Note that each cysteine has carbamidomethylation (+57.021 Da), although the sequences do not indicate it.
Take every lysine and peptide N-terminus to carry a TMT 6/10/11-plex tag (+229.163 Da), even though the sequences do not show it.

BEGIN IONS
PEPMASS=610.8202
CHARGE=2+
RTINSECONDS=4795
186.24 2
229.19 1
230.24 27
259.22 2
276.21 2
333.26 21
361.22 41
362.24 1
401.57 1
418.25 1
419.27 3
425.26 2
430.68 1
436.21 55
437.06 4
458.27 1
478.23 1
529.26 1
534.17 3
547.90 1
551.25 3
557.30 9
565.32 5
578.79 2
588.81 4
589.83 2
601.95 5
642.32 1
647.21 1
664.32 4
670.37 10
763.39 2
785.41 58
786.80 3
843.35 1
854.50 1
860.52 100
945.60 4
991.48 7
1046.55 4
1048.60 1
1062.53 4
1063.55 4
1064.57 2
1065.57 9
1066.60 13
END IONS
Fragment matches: y2 = 276.21, a1 = 333.26, b1 = 361.22, b1 isotope = 362.24, y3-NH3 = 419.27, y3 = 436.21, y3 isotope = 437.06, b2 = 458.27, y4-NH3 = 534.17, y4 = 551.25, b3 = 557.30, prec-H2O++ = 601.95, y5 = 664.32, b4 = 670.37, b5 = 785.41, y7 = 860.52, b6 = 945.60, b7 = 1046.55
Putative peptide: MPVIDCTR
Confidence in the match: 99%
Other candidates: none found
Precursor mass error: +0.2 ppm | Bond coverage: 7 of 7 | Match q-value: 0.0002 | From protein: Large ribosomal subunit protein uL15 (PAPYR_1399, A0ABQ8UV06) | Species: Paratrimastix pyriformis

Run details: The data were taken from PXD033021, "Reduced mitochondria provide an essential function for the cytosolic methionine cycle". Organism of origin: Paratrimastix pyriformis. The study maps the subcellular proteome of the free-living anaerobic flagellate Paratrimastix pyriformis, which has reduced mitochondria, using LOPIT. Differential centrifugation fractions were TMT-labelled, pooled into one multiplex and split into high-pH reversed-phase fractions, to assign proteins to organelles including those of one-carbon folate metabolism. Recorded for this sample: material: cells; tmt channels: differential centrifugation subcellular fractions (LOPIT). Digested with trypsin. MS instrument: Orbitrap Fusion | fragmentation: CID. Fragment m/z values are accurate only to about 0.5.